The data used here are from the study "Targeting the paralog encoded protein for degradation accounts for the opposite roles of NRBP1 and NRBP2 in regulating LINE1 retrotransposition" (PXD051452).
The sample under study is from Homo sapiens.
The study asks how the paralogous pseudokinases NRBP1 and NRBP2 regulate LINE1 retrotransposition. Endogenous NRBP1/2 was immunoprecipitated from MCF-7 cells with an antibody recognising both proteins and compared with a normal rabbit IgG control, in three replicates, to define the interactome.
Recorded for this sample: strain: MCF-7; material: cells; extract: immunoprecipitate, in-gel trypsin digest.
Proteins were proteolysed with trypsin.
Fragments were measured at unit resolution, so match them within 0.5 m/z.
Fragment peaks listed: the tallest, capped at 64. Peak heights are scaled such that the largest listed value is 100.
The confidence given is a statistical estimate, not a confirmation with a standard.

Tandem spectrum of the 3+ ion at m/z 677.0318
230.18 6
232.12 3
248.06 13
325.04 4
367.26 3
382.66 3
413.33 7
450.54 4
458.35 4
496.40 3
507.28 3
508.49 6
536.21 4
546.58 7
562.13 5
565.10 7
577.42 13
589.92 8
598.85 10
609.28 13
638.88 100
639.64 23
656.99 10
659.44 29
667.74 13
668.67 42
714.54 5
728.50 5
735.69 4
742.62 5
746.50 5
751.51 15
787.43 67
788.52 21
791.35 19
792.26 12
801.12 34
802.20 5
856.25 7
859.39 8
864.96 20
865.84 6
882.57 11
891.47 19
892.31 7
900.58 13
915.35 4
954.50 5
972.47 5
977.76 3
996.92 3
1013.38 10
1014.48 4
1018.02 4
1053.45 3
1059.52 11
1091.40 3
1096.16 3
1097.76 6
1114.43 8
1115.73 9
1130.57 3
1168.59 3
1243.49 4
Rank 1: DGQKVESGVLTKPVE[+14.0157]AETK - fair / DGQKVESGVLTKPVEAE[+14.0157]TK - speculative
What each peak is (top candidate): 638.88 -> y18+++ | 787.43 -> y7 | 801.12 -> y15++ or b8 | 788.52 -> y7 iso1 | 864.96 -> y16++ | 791.35 -> b15++ | 891.47 -> b17++ | 751.51 -> y14++ | 248.06 -> y2 | 882.57 -> b17-H2O++ | 1013.38 -> b10 | 656.99 -> b6 | 1114.43 -> b11 | 565.10 -> y10++ | 450.54 -> b9++ | 915.35 -> y8 | 1014.48 -> b10 iso1 | 507.28 -> b10++